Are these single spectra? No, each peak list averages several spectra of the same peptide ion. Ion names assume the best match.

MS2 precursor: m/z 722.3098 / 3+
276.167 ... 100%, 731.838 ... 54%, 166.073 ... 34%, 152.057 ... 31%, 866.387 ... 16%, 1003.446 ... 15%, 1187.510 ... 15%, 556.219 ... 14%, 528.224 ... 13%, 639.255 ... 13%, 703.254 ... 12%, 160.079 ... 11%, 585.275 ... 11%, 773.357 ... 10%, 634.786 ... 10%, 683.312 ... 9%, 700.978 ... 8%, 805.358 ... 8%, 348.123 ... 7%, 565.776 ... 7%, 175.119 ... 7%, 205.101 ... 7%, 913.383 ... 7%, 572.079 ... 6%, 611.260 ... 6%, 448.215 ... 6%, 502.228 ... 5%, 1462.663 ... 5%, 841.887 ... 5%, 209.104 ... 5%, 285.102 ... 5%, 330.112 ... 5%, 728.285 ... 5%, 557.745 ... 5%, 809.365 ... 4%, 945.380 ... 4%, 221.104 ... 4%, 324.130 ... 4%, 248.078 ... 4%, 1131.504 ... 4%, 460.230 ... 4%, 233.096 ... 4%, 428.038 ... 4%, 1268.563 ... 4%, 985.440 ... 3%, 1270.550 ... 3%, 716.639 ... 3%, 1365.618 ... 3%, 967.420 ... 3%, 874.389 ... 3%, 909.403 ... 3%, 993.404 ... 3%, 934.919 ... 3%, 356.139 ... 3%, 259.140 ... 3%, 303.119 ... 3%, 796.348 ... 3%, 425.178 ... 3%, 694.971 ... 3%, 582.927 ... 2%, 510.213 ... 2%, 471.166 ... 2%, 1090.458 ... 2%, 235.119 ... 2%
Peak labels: [(175.119, "y1"), (276.167, "y2"), (448.215, "y4"), (585.275, "y5"), (809.365, "y7"), (866.387, "y8"), (1003.446, "y9"), (502.228, "y9++"), (1131.504, "y10"), (1268.563, "y11"), (634.786, "y11++"), (1365.618, "y12"), (683.312, "y12++"), (1462.663, "y13"), (731.838, "y13++"), (805.358, "y14++"), (909.403, "y16++"), (233.096, "b2"), (348.123, "b3"), (556.219, "b5"), (703.254, "b6"), (945.380, "b17++"), (259.140, "y2-NH3"), (985.440, "y9-H2O"), (557.745, "y10-NH3++"), (773.357, "y14-CH4SO++"), (796.348, "y14-H2O++"), (330.112, "b3-H2O"), (639.255, "b6-CH4SO"), (205.101, "a2"), (528.224, "a5"), (700.978, "parent-CH4SO+++"), (716.639, "parent-NH3+++"), (209.104, "AH internal"), (235.119, "PH internal"), (285.102, "HM[Oxidation] internal"), (324.130, "DAH internal"), (356.139, "AHM[Oxidation] internal"), (425.178, "TDAH internal"), (460.230, "PPHQ internal"), (471.166, "DAHM[Oxidation] internal")]
Top candidate: MTDAHM[Oxidation]PPHQHGSHHGDTR, 99%
Modifications: oxidation on M6 | Bonds covered: 14 of 18 | Order taken from the database: M1-T2, A4-H5, S13-H14, G16-D17

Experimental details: Origin (species): Escherichia coli. Fragmentation | HCD.